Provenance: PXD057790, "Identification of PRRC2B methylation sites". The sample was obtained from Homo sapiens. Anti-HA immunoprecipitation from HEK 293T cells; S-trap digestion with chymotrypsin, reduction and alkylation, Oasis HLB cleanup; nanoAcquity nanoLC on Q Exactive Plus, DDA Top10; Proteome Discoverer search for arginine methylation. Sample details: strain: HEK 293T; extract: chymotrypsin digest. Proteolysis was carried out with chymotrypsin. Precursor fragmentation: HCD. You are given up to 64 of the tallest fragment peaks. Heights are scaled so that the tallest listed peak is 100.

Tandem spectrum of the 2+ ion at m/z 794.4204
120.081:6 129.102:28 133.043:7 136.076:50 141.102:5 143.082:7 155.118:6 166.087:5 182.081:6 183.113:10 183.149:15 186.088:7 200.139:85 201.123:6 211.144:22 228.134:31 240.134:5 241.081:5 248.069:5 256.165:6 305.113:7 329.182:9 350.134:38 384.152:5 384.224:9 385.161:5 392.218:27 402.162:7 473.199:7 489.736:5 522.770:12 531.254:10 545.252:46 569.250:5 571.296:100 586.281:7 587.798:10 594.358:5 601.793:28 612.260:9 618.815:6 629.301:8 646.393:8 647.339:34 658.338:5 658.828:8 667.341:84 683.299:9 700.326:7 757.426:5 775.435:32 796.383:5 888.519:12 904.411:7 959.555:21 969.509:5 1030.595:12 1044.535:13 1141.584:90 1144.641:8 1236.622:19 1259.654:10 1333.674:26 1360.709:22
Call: NITDNAAIKPGTPLY [0.99]
Calculated mass: 1586.8304 Da; Mass error: -2.6 ppm; Backbone bonds with an ion: 10 of 14; From protein: Large ribosomal subunit protein uL3m (MRPL3, P09001); Residues: 180-194; Observed mass: 1586.826 Da
Peaks accounted for:
- imm(Y), 136.076
- y1, 182.081
- a2, 200.139
- b2, 228.134
- internal-AAI, 256.165
- b3, 329.182
- internal-KPGT, 384.224
- y3, 392.218
- internal-TDNA, 402.162
- b6-NH3, 612.260
- y6, 647.339
- b7-NH3, 683.299
- b7, 700.326
- y7-H2O, 757.426
- y7, 775.435
- b8-NH3, 796.383
- y8, 888.519
- y9, 959.555
- y10, 1030.595
- y11, 1144.641
- y12, 1259.654
- y13, 1360.709